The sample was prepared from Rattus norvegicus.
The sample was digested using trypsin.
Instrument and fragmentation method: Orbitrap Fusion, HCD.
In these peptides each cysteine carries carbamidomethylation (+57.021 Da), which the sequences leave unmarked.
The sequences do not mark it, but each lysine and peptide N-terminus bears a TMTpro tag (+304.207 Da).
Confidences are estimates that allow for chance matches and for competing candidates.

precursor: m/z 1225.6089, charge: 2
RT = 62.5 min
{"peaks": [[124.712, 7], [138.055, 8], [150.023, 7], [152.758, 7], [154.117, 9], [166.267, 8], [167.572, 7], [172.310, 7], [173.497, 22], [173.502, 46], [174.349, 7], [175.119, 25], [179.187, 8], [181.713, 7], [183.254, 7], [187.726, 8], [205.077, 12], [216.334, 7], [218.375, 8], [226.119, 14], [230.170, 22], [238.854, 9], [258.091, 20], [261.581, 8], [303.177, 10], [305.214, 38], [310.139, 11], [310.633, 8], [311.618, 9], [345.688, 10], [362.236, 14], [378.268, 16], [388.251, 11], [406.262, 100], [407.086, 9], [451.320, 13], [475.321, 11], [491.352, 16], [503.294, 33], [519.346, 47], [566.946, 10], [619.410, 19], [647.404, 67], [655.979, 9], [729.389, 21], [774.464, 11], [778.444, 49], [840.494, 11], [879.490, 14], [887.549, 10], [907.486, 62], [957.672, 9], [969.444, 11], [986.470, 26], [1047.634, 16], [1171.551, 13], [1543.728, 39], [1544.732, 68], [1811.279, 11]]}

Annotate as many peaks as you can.
y1	175.119
PQ internal	226.119
PC internal	258.091
y2	303.177
whole tag	305.214
a1	378.268
b1	406.262
a2	491.352
y4	503.294
b2	519.346
a3	619.410
b3	647.404
y6	729.389
b4	778.444
a5	879.490
b5	907.486
y8-17	969.444
y8	986.470
y11	1171.551
y14	1543.728
y14 M+1	1544.732

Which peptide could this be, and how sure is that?
TIQMEPQFGGAPCPETVQR (99%)